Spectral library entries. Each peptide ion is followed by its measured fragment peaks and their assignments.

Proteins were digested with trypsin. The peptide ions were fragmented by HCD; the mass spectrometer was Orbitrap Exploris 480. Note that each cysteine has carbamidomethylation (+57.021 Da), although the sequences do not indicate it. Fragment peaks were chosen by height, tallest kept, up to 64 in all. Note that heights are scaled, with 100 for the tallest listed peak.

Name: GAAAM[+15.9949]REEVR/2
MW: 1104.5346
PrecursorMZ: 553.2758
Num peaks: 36
129.0668 3 b2
155.0826 2
158.0934 1 y1-NH3
175.1202 9 y1
200.1041 4 b3
271.1409 1 b4
274.1891 19 y2
344.6914 1 y5^2+
403.2329 2 y3
448.7342 1
457.2447 2
478.2584 2
503.7597 1
507.7666 4
512.2759 1
512.7665 2
520.7650 1
521.2790 100 p-CH4SO^2+
532.2751 2 y4
538.2731 2
544.2717 3 p-H2O^2+
544.7668 2 p-NH3^2+
545.7663 2
671.3535 2 y5-NH3
740.3738 3
754.3902 4
768.3688 11 b8-CH4SO
804.3752 1 a8
818.3828 1 y6-NH3
825.4249 3
832.3663 5 b8
867.4372 2 b9-CH4SO
889.4241 1 y7-NH3
896.4684 1
928.4564 3
931.4351 1 b9
Confidence: firm

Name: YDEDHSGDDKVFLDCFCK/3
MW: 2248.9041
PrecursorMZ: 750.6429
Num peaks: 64
120.0816 53 imm(F)
129.1032 82 y1-H2O
130.0871 7 y1-NH3
133.0441 13 imm(C(cam))
136.0767 100 imm(Y)
147.1142 14 y1
207.1143 6
210.0273 6
219.1512 11
226.1202 14
233.0937 10
233.1662 11
251.1050 10 a2
253.0947 7 int. DH
272.1271 6
276.0674 8 int. DC
279.0995 24 b2
307.1448 31 y2
308.1072 6 int. CF
323.1370 5
332.1270 6
360.1079 6 int. DED
382.1406 5 int. EDH
454.2164 14 y3
479.2898 9
512.1765 8
514.7905 10
536.2249 6 int. FLDC
572.7175 7 b10-H2O^2+
581.7212 8 b10^2+
582.2222 8 b10^2+ M+1
602.2858 8
614.2463 31 y4
617.2618 15
622.2542 10 b11-H2O^2+
622.7523 11 b11-NH3^2+
631.2598 18 b11^2+
632.2416 10
640.2747 10
660.2336 18 b5
690.7938 12
704.3402 6
719.2676 8 a6
729.2734 57 y5
747.2582 8 b6
756.2510 10
795.8560 10 y13^2+
842.3602 49 y6
864.3830 9 y14^2+
871.2778 11
884.3462 8
919.3102 25 b8
986.4297 7 y16^2+
989.4287 89 y7
999.3771 15
1016.3278 7 b9-H2O
1028.5721 12
1029.5746 14
1034.3386 33 b9
1043.9354 9 y17^2+
1051.3590 11
1088.5059 18 y8
1162.4440 16 b10
1591.7130 6
Confidence: firm

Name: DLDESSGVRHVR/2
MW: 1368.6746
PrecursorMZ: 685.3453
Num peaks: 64
157.1096 3 y1-H2O
175.1203 54 y1
201.1247 34 a2
229.1198 16 b2
245.0783 7 int. DE
274.1888 6 y2
332.1112 2 int. DES
344.1474 14 b3
362.2248 4 y6^2+
397.2278 2 y7-NH3^2+
405.7417 5 y7^2+
411.2486 16 y3
440.2519 2 y8-H2O^2+
440.7438 3 y8-NH3^2+
449.2570 33 y8^2+
473.1910 3 b4
496.2593 4
504.7742 8 y9-H2O^2+
505.2675 9 y9-NH3^2+
513.7791 100 y9^2+
548.7579 4 b10^2+
550.3248 4 y4-NH3
553.7749 2
562.7800 10 y10-NH3^2+
571.2928 12 y10^2+
598.2983 2 b11^2+
606.8130 2
618.8292 4 y11-H2O^2+
619.3250 8 y11-NH3^2+
627.8358 87 y11^2+
632.8297 2
646.3324 2
649.3954 2 y5-NH3
654.8413 4
655.3341 9
664.3339 3
667.8314 6
670.3433 4
676.3443 31 p-H2O^2+
676.8385 61 p-NH3^2+
706.4167 9 y6-NH3
793.4485 12 y7-NH3
810.4755 2 y7
824.4427 2
837.4733 2
852.4403 2
880.4809 17 y8-NH3
897.5076 2 y8
959.4477 9 b9
991.5135 2
1009.5259 8 y9-NH3
1026.5535 2 y9
1068.5167 2 a10
1080.5536 3
1081.5420 3
1096.5090 8 b10
1106.5470 2
1124.5533 15 y10-NH3
1141.5808 2 y10
1167.5840 14 a11
1178.5557 2 b11-NH3
1195.5774 17 b11
1212.6071 3
1213.5930 7
Confidence: firm

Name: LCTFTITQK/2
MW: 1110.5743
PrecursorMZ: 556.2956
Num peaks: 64
120.0815 9 imm(F)
129.1032 20 y1-H2O
130.0874 9 y1-NH3
131.1189 100
133.0440 16 imm(C(cam))
136.0765 9
147.1140 23 y1
157.1348 25
166.9664 4
171.0781 7
183.1145 9
187.1459 6 int. TI-CO
197.1300 7 int. TI-H2O
199.1819 14
210.0268 4
212.1044 4 int. TQ-H2O
215.1404 16 int. TI
221.1305 9 int. TF-CO
227.1769 12
230.1149 16 int. TQ
231.1149 6 int. TF-H2O
234.0923 7 int. CT-CO
240.1365 7
246.1290 28 a2
249.1250 11 int. TF
257.0972 24
257.1625 9 y2-H2O
258.1462 19 y2-NH3
262.0876 10 int. CT
274.1237 36 b2
275.1728 16 y2
284.1623 14
288.1207 4
323.1741 5
332.1626 12 int. TFT-H2O
344.1999 7
350.1733 10 int. TFT
357.1615 5 b3-H2O
375.1742 4 b3
376.2213 62 y3
410.7341 15 y7-H2O^2+
445.2466 25
463.2588 7 int. TFTI
471.2955 5 y4-H2O
489.3068 21 y4
490.7516 5 y8-H2O^2+
492.1957 6
528.2857 5
546.2926 10
564.3052 4
590.3551 38 y5
605.2817 7 b5-H2O
634.3211 5
673.3682 17
719.4130 4 y6-H2O
737.4251 45 y6
747.4042 7
772.4380 17
820.4611 6 y7-H2O
838.4730 82 y7
885.5224 15
889.4891 5
975.5188 7
998.5028 28 y8
Confidence: firm